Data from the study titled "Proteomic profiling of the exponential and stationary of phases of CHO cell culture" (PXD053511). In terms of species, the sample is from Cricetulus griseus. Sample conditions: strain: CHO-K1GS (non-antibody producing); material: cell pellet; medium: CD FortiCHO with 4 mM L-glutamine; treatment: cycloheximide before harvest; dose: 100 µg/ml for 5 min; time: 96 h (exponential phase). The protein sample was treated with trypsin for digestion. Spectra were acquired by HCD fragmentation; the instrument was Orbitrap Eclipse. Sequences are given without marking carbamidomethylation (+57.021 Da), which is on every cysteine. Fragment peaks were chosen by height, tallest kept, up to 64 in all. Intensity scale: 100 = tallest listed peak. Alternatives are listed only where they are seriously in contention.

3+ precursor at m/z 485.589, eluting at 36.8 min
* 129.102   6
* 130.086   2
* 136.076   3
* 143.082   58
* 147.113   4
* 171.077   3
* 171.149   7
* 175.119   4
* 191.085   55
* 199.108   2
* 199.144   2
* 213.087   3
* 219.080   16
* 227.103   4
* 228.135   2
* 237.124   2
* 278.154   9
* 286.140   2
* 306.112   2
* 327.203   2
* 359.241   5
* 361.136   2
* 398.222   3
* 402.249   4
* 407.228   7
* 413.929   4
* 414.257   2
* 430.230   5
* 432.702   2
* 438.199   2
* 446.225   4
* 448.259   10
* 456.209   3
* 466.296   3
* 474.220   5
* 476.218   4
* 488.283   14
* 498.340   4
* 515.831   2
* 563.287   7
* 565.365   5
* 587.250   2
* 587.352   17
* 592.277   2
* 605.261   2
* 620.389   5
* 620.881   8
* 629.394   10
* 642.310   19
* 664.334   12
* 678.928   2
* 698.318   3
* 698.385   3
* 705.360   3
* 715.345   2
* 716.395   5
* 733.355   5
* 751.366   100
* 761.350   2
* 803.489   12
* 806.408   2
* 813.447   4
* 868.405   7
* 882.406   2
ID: KTEAPDPEVEALR (99%)
PTMs: none
Elemental formula: C62H103N17O23
Calculated monoisotopic mass: 1453.7413 Da
Share of listed intensity explained: 18%
Bond coverage: 7 of 12
Residues the ladder does not order: K1-A4, P5-D6, A11-L12
Interpreted peaks:
- 175.119: y(1)
- 359.241: y(3)
- 398.222: y(7)-H2O++
- 407.228: y(7)++
- 430.230: b(4)
- 488.283: y(4)
- 587.352: y(5)
- 642.310: b(6)
- 698.385: y(6)-H2O
- 716.395: y(6)
- 813.447: y(7)
- 868.405: b(8)
Likely also present: SMSTDGLMK, charge 2, m/z 485.22; its peaks: y(1) 147.113, b(2) 219.080, y(2) 278.154, b(3) 306.112, y(4) 448.259, y(5) 563.287, y(6) 664.334, y(7) 751.366, y(8) 882.406